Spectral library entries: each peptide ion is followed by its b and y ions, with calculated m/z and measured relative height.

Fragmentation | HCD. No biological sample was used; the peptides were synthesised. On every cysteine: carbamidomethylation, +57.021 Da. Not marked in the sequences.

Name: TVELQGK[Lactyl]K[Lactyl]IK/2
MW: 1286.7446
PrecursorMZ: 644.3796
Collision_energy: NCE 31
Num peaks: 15
147.113 37 y(1)
201.123 100 b(2)
260.197 6 y(2)
330.166 34 b(3)
423.258 6 y(6) 2+
443.250 11 b(4)
460.313 20 y(3)
571.327 10 b(9) 2+
628.330 7 b(6)
660.429 6 y(4)
717.451 58 y(5)
845.509 38 y(6)
958.593 34 y(7)
1087.636 67 y(8)
1186.704 2 y(9)

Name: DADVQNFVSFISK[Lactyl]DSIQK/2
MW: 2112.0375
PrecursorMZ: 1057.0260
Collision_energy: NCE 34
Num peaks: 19
147.113 5 y(1)
187.071 23 b(2)
275.171 13 y(2)
302.098 100 b(3)
401.167 17 b(4)
475.287 30 y(4)
529.225 12 b(5)
590.314 19 y(5)
643.268 7 b(6)
790.337 12 b(7)
790.430 21 y(6)
877.463 52 y(7)
976.437 19 b(9)
990.547 16 y(8)
1137.615 18 y(9)
1224.647 50 y(10)
1323.715 26 y(11)
1470.784 11 y(12)
1584.827 8 y(13)

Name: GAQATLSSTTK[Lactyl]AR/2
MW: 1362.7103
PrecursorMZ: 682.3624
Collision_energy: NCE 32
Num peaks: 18
129.066 23 b(2)
175.119 29 y(1)
246.156 12 y(2)
257.124 51 b(3)
328.162 13 b(4)
429.209 7 b(5)
446.272 7 y(3)
468.261 5 y(8) 2+
542.293 7 b(6)
547.320 14 y(4)
648.367 15 y(5)
735.400 44 y(6)
822.432 100 y(7)
918.453 91 b(10)
935.516 54 y(8)
1036.563 71 y(9)
1107.600 34 y(10)
1189.606 6 b(12)

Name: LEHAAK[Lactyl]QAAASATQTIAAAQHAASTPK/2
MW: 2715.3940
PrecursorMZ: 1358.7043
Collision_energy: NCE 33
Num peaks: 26
244.166 15 y(2)
380.193 75 b(3)
451.230 62 b(4)
503.282 14 y(5)
522.267 87 b(5)
574.320 19 y(6)
711.378 27 y(7)
722.383 78 b(6)
839.437 20 y(8)
850.442 100 b(7)
910.474 32 y(9)
921.479 95 b(8)
981.511 25 y(10)
992.516 81 b(9)
1052.548 44 y(11)
1063.553 53 b(10)
1165.632 15 y(12)
1186.601 16 b(24) 2+
1237.641 35 y(25) 2+
1266.680 23 y(13)
1495.786 35 y(15)
1653.855 53 y(17)
1724.893 53 y(18)
1795.930 45 y(19)
1866.967 41 y(20)
1995.025 29 y(21)

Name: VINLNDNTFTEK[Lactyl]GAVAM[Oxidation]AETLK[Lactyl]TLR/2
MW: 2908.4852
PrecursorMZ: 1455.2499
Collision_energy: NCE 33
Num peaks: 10
175.119 66 y(1)
288.203 41 y(2)
327.203 77 b(3)
389.251 80 y(3)
589.367 43 y(4)
803.499 31 y(6)
1003.578 60 y(8)
1221.651 100 y(10)
1448.778 72 y(13)
1878.984 43 y(16)

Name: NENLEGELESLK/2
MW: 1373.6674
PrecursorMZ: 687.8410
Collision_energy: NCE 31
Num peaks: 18
147.113 26 y(1)
244.093 100 b(2)
260.197 7 y(2)
347.229 33 y(3)
358.136 54 b(3)
452.735 4 y(8) 2+
471.220 18 b(4)
476.271 16 y(4)
589.356 18 y(5)
600.262 8 b(5)
718.398 11 y(6)
775.420 80 y(7)
899.411 3 b(8)
904.462 91 y(8)
1017.546 39 y(9)
1028.453 1 b(9)
1115.485 1 b(10)
1131.589 36 y(10)